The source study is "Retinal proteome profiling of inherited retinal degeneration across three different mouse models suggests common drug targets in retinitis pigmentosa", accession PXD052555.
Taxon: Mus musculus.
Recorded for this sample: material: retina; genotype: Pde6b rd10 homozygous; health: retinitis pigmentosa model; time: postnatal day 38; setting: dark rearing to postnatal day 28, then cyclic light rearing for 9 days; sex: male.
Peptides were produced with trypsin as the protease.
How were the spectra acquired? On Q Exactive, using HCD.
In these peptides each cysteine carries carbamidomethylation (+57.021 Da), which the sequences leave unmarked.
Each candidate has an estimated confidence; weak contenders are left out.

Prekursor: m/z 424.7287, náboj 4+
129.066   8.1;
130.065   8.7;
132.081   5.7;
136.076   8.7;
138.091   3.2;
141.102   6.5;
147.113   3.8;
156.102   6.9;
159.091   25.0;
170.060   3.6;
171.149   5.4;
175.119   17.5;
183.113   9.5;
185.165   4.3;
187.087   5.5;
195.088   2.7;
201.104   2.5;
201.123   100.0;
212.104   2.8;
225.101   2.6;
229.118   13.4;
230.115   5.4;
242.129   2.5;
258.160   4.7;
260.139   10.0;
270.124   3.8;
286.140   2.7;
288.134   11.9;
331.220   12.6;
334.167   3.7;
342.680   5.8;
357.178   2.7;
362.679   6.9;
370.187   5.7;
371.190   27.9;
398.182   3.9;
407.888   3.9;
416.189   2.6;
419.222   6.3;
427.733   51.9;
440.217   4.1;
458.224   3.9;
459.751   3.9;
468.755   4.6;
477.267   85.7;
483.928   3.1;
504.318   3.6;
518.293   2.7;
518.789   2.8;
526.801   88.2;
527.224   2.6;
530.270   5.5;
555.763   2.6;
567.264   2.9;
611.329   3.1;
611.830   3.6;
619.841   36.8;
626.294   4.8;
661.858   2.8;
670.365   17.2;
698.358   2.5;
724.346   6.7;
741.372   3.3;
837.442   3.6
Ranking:
1) DLGATWVVLGHSERR [0.99]
Mods: none | Theoretical neutral mass: 1694.8853 Da | Matched intensity: 82% | Bond coverage: 11 of 14 | Source protein: Triosephosphate isomerase (Tpi1, P17751) | Taxon: Mus musculus | Order not fixed by the main ion series: D1-L2, H11-E13
Identified fragments:
mz,ion
175.119,y1
331.220,y2
342.680,y5^2
741.372,y6
371.190,y6^2
427.733,y7^2
477.267,y8^2
526.801,y9^2
619.841,y10^2
670.365,y11^2
229.118,b2
286.140,b3
357.178,b4
458.224,b5
530.270,y4-17
334.167,y5-17^2
724.346,y6-17
362.679,y6-17^2
419.222,y7-17^2
468.755,y8-17^2
518.293,y9-17^2
611.329,y10-17^2
440.217,b5-18
626.294,b6-18
201.123,a2
129.066,GA internal
195.088,GH internal
212.104,GAT-18 internal
230.115,GAT internal
260.139,TW-28 internal
270.124,TW-18 internal
288.134,TW internal
159.091,immonium W
611.830,y10-17^2 isotope